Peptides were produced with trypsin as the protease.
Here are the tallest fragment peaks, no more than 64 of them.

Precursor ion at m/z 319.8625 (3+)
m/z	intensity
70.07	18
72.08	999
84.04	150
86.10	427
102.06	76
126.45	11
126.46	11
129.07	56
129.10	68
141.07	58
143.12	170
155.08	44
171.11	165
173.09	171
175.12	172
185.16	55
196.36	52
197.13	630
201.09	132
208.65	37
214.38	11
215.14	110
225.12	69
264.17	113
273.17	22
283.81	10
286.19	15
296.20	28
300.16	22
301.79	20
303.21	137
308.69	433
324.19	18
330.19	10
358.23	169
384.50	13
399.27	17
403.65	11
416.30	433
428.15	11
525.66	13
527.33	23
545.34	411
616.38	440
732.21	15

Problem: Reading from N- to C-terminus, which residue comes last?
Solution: Arginine, R.

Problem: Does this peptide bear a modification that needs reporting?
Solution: Modifications to report: none.

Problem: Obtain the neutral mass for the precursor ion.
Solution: The neutral mass is 956.566 Da, from (m/z − 1.00728) × 3.

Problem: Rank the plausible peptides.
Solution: ELVAELKR
How sure: almost certain

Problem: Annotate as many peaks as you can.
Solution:
| m/z | ion |
|---|---|
| 72.08 | immonium V |
| 84.04 | immonium E-H2O |
| 86.10 | immonium L/I |
| 102.06 | a1 |
| 143.12 | int VA-CO |
| 171.11 | int VA |
| 173.09 | int AE-CO |
| 175.12 | y1 |
| 201.09 | int AE |
| 208.65 | y3++ |
| 215.14 | a2 |
| 225.12 | b2-H2O |
| 264.17 | y4-H2O++ |
| 273.17 | y4++ |
| 286.19 | y2-NH3 |
| 300.16 | int VAE |
| 303.21 | y2 |
| 308.69 | y5++ |
| 324.19 | b3-H2O |
| 358.23 | y6++ |
| 399.27 | y3-NH3 |
| 416.30 | y3 |
| 527.33 | y4-H2O |
| 545.34 | y4 |
| 616.38 | y5 |